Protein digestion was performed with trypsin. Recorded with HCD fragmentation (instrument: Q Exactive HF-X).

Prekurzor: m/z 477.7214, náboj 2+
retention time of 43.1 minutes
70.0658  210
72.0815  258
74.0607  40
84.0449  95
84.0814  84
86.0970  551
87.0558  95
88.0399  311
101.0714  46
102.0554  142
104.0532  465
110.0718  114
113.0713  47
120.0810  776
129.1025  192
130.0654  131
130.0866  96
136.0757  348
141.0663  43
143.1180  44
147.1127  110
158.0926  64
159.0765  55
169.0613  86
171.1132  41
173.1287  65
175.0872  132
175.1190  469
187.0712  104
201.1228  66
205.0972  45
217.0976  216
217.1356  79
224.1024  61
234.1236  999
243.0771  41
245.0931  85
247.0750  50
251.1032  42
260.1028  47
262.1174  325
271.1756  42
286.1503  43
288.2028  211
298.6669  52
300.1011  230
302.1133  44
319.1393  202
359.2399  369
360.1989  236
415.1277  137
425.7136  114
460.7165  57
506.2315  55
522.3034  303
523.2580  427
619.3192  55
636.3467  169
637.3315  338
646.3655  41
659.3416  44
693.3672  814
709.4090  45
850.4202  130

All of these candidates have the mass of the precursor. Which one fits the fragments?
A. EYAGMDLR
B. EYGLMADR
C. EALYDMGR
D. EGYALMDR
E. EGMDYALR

EGMDYALR, option E.

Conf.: high, 99%
Assigned peaks: 84.04 (Imm-E-H2O), 86.10 (Imm-L/I), 88.04 (Imm-D), 102.06 (a1), 104.05 (Imm-M), 136.08 (Imm-Y), 158.09 (y1-NH3), 159.08 (a2), 169.06 (b2-H2O), 175.12 (y1), 187.07 (b2), 271.18 (y2-NH3), 288.20 (y2), 300.10 (b3-H2O), 359.24 (y3), 415.13 (b4-H2O), 522.30 (y4), 619.32 (y5-H2O), 637.33 (y5)
Further peaks fit a co-eluting peptide: NFGLYGQR (2+, m/z 477.74): 262.12 (b2), 319.14 (b3), 360.20 (y3), 523.26 (y4), 636.35 (y5), 693.37 (y6)